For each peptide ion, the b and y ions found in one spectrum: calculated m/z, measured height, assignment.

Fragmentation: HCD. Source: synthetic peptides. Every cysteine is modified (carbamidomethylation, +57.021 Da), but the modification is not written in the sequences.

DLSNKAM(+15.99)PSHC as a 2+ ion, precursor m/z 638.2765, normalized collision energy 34
[179.0485,380] [y1+]
[229.1183,480] [b2+]
[315.1663,10] [b6++]
[316.1074,660] [y2+]
[316.1503,160] [b3+]
[388.6840,20] [b7++]
[403.1394,140] [y3+]
[423.6835,90] [y7++]
[430.1932,50] [b4+]
[480.7049,90] [y8++]
[500.1922,1000] [y4+]
[524.2209,290] [y9++]
[549.2559,110] [b10++]
[580.7630,100] [y10++]
[629.3253,190] [b6+]
[647.2276,200] [y5+]
[718.2647,420] [y6+]
[776.3607,180] [b7+]
[846.3597,120] [y7+]
[873.4135,20] [b8+]
[960.4026,140] [y8+]
[1047.4346,140] [y9+]
[1097.5044,20] [b10+]

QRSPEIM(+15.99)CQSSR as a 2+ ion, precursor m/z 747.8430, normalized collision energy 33
[175.1190,1000] [y1+]
[285.1670,1000] [b2+]
[372.1990,667] [b3+]
[598.2944,667] [b5+]
[637.2722,333] [y5+]
[711.3784,667] [b6+]
[1146.5031,1000] [b9+]
[1210.5190,667] [y10+]

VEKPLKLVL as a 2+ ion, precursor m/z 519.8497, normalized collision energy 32
[132.1019,210] [y1+]
[229.1183,550] [b2+]
[231.1703,340] [y2+]
[341.7467,90] [y6++]
[348.2262,40] [b6++]
[404.7682,250] [b7++]
[405.7942,550] [y7++]
[454.3024,210] [b8++]
[470.3155,40] [y8++]
[472.3493,190] [y4+]
[567.3501,50] [b5+]
[682.4861,1000] [y6+]
[695.4450,180] [b6+]
[808.5291,510] [b7+]
[810.5811,580] [y7+]
[907.5975,90] [b8+]
[939.6237,110] [y8+]

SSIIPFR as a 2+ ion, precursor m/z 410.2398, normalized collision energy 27
[175.0713,110] [b2+]
[175.1190,90] [y1+]
[266.6657,20] [y4++]
[288.1554,140] [b3+]
[322.1874,20] [y2+]
[401.2395,40] [b4+]
[419.2401,1000] [y3+]
[532.3242,480] [y4+]
[645.4083,280] [y5+]
[732.4403,30] [y6+]

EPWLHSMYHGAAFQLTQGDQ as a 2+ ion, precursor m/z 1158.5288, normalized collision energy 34
[147.0764,1000] [y1+]
[227.1026,256] [b2+]
[262.1034,465] [y2+]
[319.1248,419] [y3+]
[413.1819,372] [b3+]
[447.1834,419] [y4+]
[526.2660,302] [b4+]
[548.2311,837] [y5+]
[655.2928,326] [b11++]
[661.3151,209] [y6+]
[663.3250,372] [b5+]
[690.8113,419] [b12++]
[764.3455,442] [b13++]
[828.3748,326] [b14++]
[1044.4608,419] [b8+]
[1135.5378,256] [y11+]
[1181.5197,535] [b9+]
[1309.5782,349] [b11+]
[1380.6154,349] [b12+]
[1527.6838,256] [b13+]

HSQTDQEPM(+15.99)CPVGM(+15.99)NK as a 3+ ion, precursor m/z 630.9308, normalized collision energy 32
[147.1128,40] [y1+]
[225.0982,140] [b2+]
[261.1557,100] [y2+]
[285.1194,20] [b5++]
[331.1705,130] [y6++]
[349.1486,40] [b6++]
[353.1568,70] [b3+]
[408.1911,50] [y3+]
[411.1859,70] [y7++]
[413.6699,60] [b7++]
[454.2045,130] [b4+]
[462.1963,60] [b8++]
[465.2126,380] [y4+]
[484.7036,30] [y8++]
[533.2299,960] [y9++]
[535.7140,30] [b9++]
[564.2810,100] [y5+]
[569.2314,400] [b5+]
[661.3338,810] [y6+]
[697.2900,380] [b6+]
[821.3644,360] [y7+]
[826.3326,1000] [b7+]
[923.3854,10] [b8+]
[968.3998,60] [y8+]
[1065.4526,220] [y9+]
[1070.4208,90] [b9+]
[1230.4514,40] [b10+]